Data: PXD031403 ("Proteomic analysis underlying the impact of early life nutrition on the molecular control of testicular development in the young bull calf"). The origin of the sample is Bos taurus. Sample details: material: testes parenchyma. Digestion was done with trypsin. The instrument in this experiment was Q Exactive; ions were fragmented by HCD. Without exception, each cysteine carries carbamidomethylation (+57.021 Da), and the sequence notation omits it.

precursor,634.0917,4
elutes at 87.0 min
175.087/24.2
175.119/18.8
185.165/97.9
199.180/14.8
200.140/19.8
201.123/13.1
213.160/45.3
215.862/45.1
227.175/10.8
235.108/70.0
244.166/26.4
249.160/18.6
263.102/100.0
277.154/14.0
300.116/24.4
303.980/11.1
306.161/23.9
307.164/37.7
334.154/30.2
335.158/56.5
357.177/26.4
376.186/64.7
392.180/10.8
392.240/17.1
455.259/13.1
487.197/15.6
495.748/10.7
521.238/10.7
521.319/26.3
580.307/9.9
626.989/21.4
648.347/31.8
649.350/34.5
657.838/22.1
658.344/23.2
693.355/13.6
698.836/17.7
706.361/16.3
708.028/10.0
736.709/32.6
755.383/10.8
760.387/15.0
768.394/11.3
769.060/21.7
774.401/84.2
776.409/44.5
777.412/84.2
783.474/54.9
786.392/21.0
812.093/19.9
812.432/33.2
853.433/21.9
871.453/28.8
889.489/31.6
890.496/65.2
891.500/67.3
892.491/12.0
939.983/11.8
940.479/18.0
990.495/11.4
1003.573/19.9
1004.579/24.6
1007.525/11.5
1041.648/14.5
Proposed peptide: VLLSLEHGLWAPNLHFHNPNPK
Certainty: 99%
Mods: none
Calculated monoisotopic mass: 2532.3390 Da
Backbone bonds with an ion: 13 of 21
From protein: Fatty acid synthase (FASN, Q71SP7)
Precursor neutral mass: 2532.338 Da
Order taken from the database: S4-E6, G8-L9, P12-L14, H17-N18, P19-N20, P21-K22
Matched peaks:
* 185.165 = a2
* 774.401 = y20+++
* 213.160 = b2
* 812.432 = y21+++ iso1
* 736.709 = y19+++
* 871.453 = y15++
* 244.166 = y2
* 658.344 = y11++ iso1
* 657.838 = y11++
* 853.433 = y7
* 626.989 = y16+++
* 786.392 = y13++
* 812.093 = y21+++
* 940.479 = y16++ iso1
* 706.361 = y6
* 693.355 = y12++
* 455.259 = y4
* 939.983 = y16++
* 990.495 = y8
* 495.748 = y8++
Probable second peptide in the scan: DFLLQQTMLR [z=2] - y1 175.119, b2 263.102, b3 376.186, y5 648.347, y6 776.409, y7 889.489